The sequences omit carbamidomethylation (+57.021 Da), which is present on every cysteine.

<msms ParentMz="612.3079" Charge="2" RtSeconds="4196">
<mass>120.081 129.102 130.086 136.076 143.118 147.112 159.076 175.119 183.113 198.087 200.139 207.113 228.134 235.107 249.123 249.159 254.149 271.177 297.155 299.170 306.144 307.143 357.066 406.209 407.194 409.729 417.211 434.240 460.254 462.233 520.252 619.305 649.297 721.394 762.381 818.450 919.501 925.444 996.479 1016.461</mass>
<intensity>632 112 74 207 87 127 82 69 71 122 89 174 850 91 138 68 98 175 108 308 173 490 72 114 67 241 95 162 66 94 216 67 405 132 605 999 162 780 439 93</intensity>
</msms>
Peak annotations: 129.102 (y1-H2O); 130.086 (y1-NH3); 136.076 (imm. Y); 147.112 (y1); 200.139 (a3); 207.113 (internal AY-CO); 228.134 (b3); 235.107 (internal AY); 271.177 (a4); 299.170 (b4); 307.143 (y2); 406.209 (y3); 434.240 (a5); 462.233 (b5); 520.252 (y4); 649.297 (y5); 762.381 (y6); 925.444 (y7); 996.479 (y8)
Sequence: GGLAYLENVCK
Confidence: 0.99
Monoisotopic mass: 1222.6016 Da | Precursor error: -0.3 ppm | Matched intensity: 60% | Protein: glucan 1,3-beta-glucosidase (MARPO_0023s0008, A0A2R6XC23) | Protein's organism: Marchantia polymorpha | Residues whose order the peaks leave open: G1-L3

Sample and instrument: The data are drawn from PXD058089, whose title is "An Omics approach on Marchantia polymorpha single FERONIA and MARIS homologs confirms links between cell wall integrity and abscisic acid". This sample is of Marchantia polymorpha origin. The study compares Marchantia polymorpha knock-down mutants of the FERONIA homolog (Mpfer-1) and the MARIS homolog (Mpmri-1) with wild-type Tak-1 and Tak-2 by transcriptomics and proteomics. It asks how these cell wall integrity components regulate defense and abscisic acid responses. Sample details: run type: fraction series; material: thallus with rhizoids; pooled conditions: Tak-1, Tak-2, Mpfer-1, Mpmri-1; extract: strong cation exchange fractionation; fraction: SCX fraction 8. Proteins were subjected to digestion with trypsin. Spectra from Q Exactive Plus, fragmentation method HCD.